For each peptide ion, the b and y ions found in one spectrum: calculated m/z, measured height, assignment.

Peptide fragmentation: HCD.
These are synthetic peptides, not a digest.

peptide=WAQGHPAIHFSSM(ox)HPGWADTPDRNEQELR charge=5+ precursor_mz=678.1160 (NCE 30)
175.119(209) y1
258.124(267) b2
288.203(381) y2
374.680(33) b7^2
386.182(75) b3
472.749(223) y7^2
499.751(54) b9^2
535.246(121) b14^3
545.304(54) y4
573.286(54) b10^2
578.789(156) y9^2
580.263(131) b5
595.283(1000) y15^3
629.313(1000) y10^2
660.318(191) b12^2
672.309(136) b18^3
674.347(77) y5
677.315(127) b6
686.826(383) y11^2
718.992(53) y18^3
722.345(346) y12^2
733.835(62) b13^2
748.003(157) y19^3
748.353(333) b7
797.026(177) y20^3
815.384(308) y13^2
842.712(89) y21^3
843.895(410) y14^2
861.437(77) b8
892.422(776) y15^2
936.437(287) y24^3
960.951(72) y16^2

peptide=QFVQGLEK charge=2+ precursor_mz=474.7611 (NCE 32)
147.113(771) y1
276.155(303) y2
389.239(81) y3
560.283(915) b5
673.367(1000) b6
802.409(544) b7

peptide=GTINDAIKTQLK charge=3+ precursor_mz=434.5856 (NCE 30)
147.113(174) y1
159.076(260) b2
260.197(101) y2
309.203(41) y5^2
365.745(28) y6^2
386.203(29) b4
388.255(39) y3
401.263(154) y7^2
458.777(202) y8^2
489.303(323) y4
515.798(1000) y9^2
521.780(15) b10^2
572.340(730) y10^2
617.398(413) y5
730.482(217) y6
801.519(161) y7
916.546(199) y8
1030.589(92) y9
1042.553(21) b10

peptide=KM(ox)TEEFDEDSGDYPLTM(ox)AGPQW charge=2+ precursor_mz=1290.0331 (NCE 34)
205.097(60) y1
276.138(42) b2
333.156(174) y2
430.208(1000) y3
487.230(382) y4
506.228(56) b4
558.267(184) y5
635.271(62) b5
705.302(77) y6
782.339(78) b6
806.350(93) y7
897.366(121) b7
1016.487(248) y9
1026.408(51) b8
1141.435(79) b9
1400.516(43) b12
1563.579(23) b13

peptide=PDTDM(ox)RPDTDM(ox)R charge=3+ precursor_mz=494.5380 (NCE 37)
175.119(242) y1
213.087(691) b2
314.135(117) b3
322.154(1000) y2
366.653(30) b6^2
375.658(32) y6^2
429.162(268) b4
437.181(33) y3
453.709(49) y7^2
472.693(30) b8^2
523.216(26) b9^2
527.226(171) y8^2
538.229(168) y4
580.730(61) b10^2
584.740(24) y9^2
635.264(175) y10^2
653.256(90) y5
692.777(147) y11^2
732.298(273) b6
750.309(192) y6